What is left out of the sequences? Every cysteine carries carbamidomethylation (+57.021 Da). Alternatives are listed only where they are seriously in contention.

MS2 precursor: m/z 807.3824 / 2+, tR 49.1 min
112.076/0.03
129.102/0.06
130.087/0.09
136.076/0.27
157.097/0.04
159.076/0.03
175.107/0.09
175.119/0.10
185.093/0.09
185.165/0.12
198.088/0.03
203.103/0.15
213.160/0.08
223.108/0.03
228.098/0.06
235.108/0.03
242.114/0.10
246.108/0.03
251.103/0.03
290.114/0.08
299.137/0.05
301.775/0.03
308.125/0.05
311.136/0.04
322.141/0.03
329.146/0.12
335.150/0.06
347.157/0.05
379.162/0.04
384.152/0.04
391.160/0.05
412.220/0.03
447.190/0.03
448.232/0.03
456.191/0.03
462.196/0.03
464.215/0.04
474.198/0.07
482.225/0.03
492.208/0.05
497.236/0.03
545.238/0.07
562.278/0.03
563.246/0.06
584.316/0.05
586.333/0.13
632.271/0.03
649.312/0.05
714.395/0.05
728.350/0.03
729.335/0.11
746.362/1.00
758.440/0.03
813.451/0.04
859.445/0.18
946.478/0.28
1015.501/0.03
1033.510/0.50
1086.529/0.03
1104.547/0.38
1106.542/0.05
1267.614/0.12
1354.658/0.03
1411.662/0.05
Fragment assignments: 175.119 y1, 335.150 y2, 448.232 y3, 562.278 y4, 649.312 y5, 746.362 y6, 859.445 y7, 946.478 y8, 1033.510 y9, 1104.547 y10, 1267.614 y11, 1411.662 y13, 203.103 b2, 347.157 b4, 728.350 y6-H2O, 729.335 y6-NH3, 1015.501 y9-H2O, 1086.529 y10-H2O, 185.093 b2-H2O, 242.114 b3-H2O, 329.146 b4-H2O, 492.208 b5-H2O, 563.246 b6-H2O, 175.107 a2, 159.076 int TG, 223.108 int SY-CO, 228.098 int TGS-H2O, 235.108 int YA, 246.108 int TGS, 251.103 int SY, 290.114 int GSY-H2O, 299.137 int PSN, 308.125 int GSY, 322.141 int SYA, 379.162 int GSYA, 412.220 int LPSN, 136.076 imm(Y)
Assignment: TTGSYASSLPSNLCR
Match confidence: 0.99
Runners-up: nothing close
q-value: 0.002; Neutral mass: 1612.750 Da; Peptide ends: one end was not made by the enzyme

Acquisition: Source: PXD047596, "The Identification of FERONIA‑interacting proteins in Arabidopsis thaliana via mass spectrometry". This sample is of Arabidopsis thaliana origin. Digestion enzyme: trypsin. Mass spectrometer Q Exactive HF-X, fragmentation HCD.